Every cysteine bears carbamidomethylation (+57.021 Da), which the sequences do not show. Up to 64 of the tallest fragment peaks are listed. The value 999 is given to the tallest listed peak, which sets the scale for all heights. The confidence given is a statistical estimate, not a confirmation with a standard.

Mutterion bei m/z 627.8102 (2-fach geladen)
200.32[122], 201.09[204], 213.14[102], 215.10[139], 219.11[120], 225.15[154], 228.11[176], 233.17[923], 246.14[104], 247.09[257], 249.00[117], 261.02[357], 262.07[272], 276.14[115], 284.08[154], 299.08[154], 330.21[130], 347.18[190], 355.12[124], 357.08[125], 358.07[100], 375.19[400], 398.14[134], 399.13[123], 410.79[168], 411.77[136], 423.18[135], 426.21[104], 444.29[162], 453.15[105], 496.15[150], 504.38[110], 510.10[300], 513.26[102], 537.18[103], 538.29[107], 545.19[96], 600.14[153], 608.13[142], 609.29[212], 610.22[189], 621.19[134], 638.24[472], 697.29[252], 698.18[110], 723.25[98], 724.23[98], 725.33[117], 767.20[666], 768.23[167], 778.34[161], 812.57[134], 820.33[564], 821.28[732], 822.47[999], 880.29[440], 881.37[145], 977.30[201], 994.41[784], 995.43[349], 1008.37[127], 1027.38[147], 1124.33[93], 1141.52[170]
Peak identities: 510.10 y4, 638.24 y5 +Q, 767.20 y6 +E, 880.29 y7 +L, 994.41 y8 +N, 1141.52 y9 +F, 261.02 b2 +LF, 375.19 b3 +N, 621.19 y5-NH3, 357.08 b3-H2O, 233.17 a2, 347.18 y3 or a3, 768.23 y6 iso1, 881.37 y7 iso1, 995.43 y8 iso1
Candidates, best first: {"LFNLEQYGDR": "99%"}
Calculated monoisotopic mass: 1253.6041 Da
Explained intensity: 39%
Bond coverage: 6 of 9
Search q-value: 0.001
Protein match: Nuclease SbcCD subunit C (sbcC, O06714)
Position in protein: 172-181
Organism: Bacillus subtilis

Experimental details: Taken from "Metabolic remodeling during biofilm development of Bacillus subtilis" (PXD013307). The sample analysed here came from Bacillus subtilis subsp. subtilis NCIB 3610 = ATCC 6051 = DSM 10. Conditions of this sample: strain: NCIB 3610; material: pellicle biofilm cells; time: 28 h. Enzyme used for proteolysis: trypsin. Ion dissociation was performed by HCD. Low-resolution MS/MS; allow 0.5 m/z on fragment masses.